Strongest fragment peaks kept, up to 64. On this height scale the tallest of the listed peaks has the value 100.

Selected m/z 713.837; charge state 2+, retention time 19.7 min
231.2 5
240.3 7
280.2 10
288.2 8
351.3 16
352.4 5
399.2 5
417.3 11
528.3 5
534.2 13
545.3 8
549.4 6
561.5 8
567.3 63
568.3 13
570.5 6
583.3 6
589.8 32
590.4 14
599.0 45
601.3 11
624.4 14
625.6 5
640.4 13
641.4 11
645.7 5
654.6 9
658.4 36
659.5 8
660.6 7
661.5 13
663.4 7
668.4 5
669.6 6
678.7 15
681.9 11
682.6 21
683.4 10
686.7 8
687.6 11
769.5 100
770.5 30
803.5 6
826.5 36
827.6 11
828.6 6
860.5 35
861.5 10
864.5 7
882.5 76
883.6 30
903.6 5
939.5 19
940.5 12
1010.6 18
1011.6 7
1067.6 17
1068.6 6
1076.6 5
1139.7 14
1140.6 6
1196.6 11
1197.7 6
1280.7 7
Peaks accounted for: 231.2 [b2], 351.3 [y3], 352.4 [y3 13C], 399.2 [b3-H2O], 417.3 [b3], 528.3 [b4-NH3], 545.3 [b4], 549.4 [y5-H2O], 567.3 [y5], 568.3 [y5 13C], 599.0 [y10^2], 640.4 [b5-H2O], 654.6 [y11-H2O^2], 658.4 [b5], 659.5 [b5 13C], 663.4 [y11^2], 769.5 [y7], 770.5 [y7 13C], 860.5 [b7], 861.5 [b7 13C], 864.5 [y8-H2O], 882.5 [y8], 883.6 [y8 13C], 1010.6 [y9], 1011.6 [y9 13C], 1076.6 [b9], 1196.6 [y10], 1197.7 [y10 13C], 1280.7 [b11]
Peptide candidates:
- TEE(+57.02)KISDSEGFK	0.30
- TE(+57.02)EKISDSEGFK	0.20
- TEEK(+57.02)ISDSEGFK	0.15
- (+57.02)-TEEKISDSEGFK	0.05
- anything else	0.30
The site of the modification is ambiguous.
Precursor neutral mass: 1425.659 Da

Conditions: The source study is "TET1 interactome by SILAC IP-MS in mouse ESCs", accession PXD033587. This sample is of Mus musculus origin. The study asks whether TET1 has catalytic activity-independent functions at bivalent genes in mouse embryonic stem cells by mapping its protein interactome. FLAG-tagged TET1 immunoprecipitates were compared with empty-vector immunoprecipitates by SILAC, in two label-swapped biological replicates. Sample details: material: embryonic stem cells; silac mix: empty vector IP (light) vs Tet1 FLAG IP (heavy). Digestion protease: trypsin. Fragmentation by CID; spectra measured on LTQ Orbitrap Velos. Expect fragment mass errors of up to 0.5 m/z.